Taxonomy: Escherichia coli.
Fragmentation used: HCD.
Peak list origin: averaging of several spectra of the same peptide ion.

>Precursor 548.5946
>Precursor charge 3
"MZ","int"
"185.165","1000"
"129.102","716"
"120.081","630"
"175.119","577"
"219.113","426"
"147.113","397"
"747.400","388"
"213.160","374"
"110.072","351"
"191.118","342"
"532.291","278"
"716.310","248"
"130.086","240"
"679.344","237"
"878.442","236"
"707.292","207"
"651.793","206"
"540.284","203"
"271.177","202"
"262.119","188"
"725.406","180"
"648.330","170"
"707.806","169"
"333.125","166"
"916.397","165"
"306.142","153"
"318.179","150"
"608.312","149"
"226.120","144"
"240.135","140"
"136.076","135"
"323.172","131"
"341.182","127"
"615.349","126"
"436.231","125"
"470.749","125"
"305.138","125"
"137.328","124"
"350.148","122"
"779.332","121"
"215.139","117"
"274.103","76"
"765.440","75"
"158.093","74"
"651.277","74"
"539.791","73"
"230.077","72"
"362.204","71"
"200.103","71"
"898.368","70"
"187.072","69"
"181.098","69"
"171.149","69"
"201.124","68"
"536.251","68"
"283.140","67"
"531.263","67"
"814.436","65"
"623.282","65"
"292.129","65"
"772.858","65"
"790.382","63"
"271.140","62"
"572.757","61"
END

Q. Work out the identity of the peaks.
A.
m/z 185.165: a2
m/z 129.102: y1-H2O
m/z 147.113: y1
m/z 213.160: b2
m/z 110.072: imm H
m/z 716.310: y13^2
m/z 130.086: y1-NH3
m/z 651.793: y12^2
m/z 707.806: y13-NH3^2
m/z 916.397: y8
m/z 318.179: y3
m/z 779.332: y7
m/z 651.277: y6
m/z 536.251: y5
m/z 623.282: y11^2
m/z 772.858: y14^2
m/z 572.757: y10^2

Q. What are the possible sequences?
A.
1. VLEGTVEHQDSMGNK | very strong

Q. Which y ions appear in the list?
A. y1, y3, y5, y6, y7, y8, y10, y11, y12, y13 and y14.

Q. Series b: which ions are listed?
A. b2.

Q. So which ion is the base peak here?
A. The ion at m/z 185.165 is a2, corresponding to the first 2 residues (VL), charge 1+, minus CO.